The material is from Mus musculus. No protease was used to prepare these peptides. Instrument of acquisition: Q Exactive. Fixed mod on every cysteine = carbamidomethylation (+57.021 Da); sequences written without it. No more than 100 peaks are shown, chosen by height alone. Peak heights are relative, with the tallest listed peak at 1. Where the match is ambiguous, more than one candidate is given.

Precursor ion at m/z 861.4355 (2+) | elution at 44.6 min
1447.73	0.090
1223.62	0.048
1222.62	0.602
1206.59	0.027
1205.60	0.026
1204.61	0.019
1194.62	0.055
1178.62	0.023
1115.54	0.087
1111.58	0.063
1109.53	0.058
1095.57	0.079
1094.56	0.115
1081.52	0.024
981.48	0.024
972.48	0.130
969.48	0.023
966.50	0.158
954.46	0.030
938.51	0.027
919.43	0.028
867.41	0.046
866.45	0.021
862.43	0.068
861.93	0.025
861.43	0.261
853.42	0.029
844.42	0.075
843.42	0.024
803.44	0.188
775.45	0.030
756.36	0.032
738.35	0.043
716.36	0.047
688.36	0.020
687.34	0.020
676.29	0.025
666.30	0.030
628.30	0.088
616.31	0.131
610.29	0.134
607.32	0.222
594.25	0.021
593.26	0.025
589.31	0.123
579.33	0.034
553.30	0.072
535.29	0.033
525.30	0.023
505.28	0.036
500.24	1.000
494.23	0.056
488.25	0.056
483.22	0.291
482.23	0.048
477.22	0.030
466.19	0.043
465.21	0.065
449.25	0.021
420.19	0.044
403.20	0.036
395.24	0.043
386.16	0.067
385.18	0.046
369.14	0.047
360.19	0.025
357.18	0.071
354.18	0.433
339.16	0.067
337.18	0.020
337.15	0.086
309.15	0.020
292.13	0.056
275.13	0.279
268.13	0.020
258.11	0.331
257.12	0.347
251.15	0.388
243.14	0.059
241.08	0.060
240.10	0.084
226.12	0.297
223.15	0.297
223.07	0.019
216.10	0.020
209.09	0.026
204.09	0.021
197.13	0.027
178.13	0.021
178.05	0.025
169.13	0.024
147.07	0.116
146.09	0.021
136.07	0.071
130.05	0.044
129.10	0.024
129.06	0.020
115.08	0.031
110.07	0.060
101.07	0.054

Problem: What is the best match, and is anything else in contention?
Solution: HIPTSAPVYQQPQQQ
Est. probability: 99%

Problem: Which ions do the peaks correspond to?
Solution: 147.07 (y1), 275.13 (y2), 403.20 (y3), 500.24 (y4), 628.30 (y5), 756.36 (y6), 919.43 (y7), 1115.54 (y9), 251.15 (b2), 449.25 (b4), 607.32 (b6), 803.44 (b8), 966.50 (b9), 1094.56 (b10), 1222.62 (b11), 1447.73 (b13), 130.05 (y1-NH3), 257.12 (y2-H2O), 258.11 (y2-NH3), 385.18 (y3-H2O), 386.16 (y3-NH3), 482.23 (y4-H2O), 483.22 (y4-NH3), 589.31 (b6-H2O), 1204.61 (b11-H2O), 1205.60 (b11-NH3), 223.15 (a2), 579.33 (a6), 938.51 (a9), 1194.62 (a11), 861.43 (precursor++), 169.13 (internal PV-CO), 197.13 (internal PV), 226.12 (internal QP), 292.13 (internal YQ), 354.18 (internal QQP), 357.18 (internal PTSA), 360.19 (internal PVY), 420.19 (internal YQQ), 488.25 (internal PVYQ), 553.30 (internal PTSAPV), 616.31 (internal PVYQQ), 110.07 (H immonium), 136.07 (Y immonium), 861.93 (precursor++ isotope), 1223.62 (b11 isotope)

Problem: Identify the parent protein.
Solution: LIM and SH3 domain protein 1 (Lasp1, Q61792), residues 165 to 179.